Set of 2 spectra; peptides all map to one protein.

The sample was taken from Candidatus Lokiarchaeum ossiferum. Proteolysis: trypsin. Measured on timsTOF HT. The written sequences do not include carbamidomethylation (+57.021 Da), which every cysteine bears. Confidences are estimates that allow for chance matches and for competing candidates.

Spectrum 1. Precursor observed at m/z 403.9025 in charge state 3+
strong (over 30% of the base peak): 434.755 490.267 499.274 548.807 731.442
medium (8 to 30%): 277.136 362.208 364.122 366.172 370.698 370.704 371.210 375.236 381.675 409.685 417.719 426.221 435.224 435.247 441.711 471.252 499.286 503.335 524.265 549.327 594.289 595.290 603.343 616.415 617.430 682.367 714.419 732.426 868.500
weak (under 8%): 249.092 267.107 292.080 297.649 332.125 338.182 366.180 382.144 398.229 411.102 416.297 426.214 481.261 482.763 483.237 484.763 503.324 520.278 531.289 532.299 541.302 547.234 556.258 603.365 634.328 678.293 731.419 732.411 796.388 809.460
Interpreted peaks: 267.11 (int. EH), 297.65 (b5²⁺), 366.18 (int. VEH), 398.23 (p-NH3³⁺), 416.30 (y3), 434.76 (y7²⁺), 490.27 (y8-H2O²⁺), 499.27 (y8²⁺), 503.34 (y4), 532.30 (b9²⁺), 548.81 (y9²⁺), 594.29 (b5), 616.42 (y5), 714.42 (y6-NH3), 731.44 (y6), 868.50 (y7)
Possible identities: {"LVEHDLSIRK": "99%"}

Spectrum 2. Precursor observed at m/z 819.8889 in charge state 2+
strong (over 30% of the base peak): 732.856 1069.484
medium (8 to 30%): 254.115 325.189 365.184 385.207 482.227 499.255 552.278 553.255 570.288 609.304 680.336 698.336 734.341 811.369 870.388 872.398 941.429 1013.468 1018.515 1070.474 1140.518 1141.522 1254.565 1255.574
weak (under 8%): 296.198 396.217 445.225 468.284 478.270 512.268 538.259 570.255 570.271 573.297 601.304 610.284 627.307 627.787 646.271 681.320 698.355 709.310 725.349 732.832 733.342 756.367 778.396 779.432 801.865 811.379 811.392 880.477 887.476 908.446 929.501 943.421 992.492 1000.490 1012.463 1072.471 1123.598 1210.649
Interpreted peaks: 254.12 (b3-H2O), 325.19 (int. PLN), 365.18 (y3), 385.21 (b4), 478.27 (y4), 482.23 (b5-NH3), 499.26 (b5), 552.28 (b6-H2O), 553.26 (b6-NH3), 570.29 (b6), 609.30 (y5), 610.28 (b7-NH3), 627.31 (b7), 627.79 (y12²⁺), 680.34 (b8-H2O), 681.32 (b8-NH3), 698.36 (b8), 732.86 (y14²⁺), 811.37 (p-NH3²⁺), 870.39 (y7), 941.43 (y8), 1012.46 (y9), 1069.48 (y10), 1140.52 (y11), 1141.52 (y11+i), 1254.57 (y12), 1255.57 (y12+i)
Possible identities: {"SSPLNAGAATCMLMSK": "99%"}

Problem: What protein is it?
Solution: 3-ketoacyl-CoA thiolase (NEF87_001314, A0ABY6HRC0).

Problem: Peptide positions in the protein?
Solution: LVEHDLSIRK (232-241), SSPLNAGAATCMLMSK (289-304).

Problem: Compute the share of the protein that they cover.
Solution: They cover 6% of the protein, 26 of its 437 residues.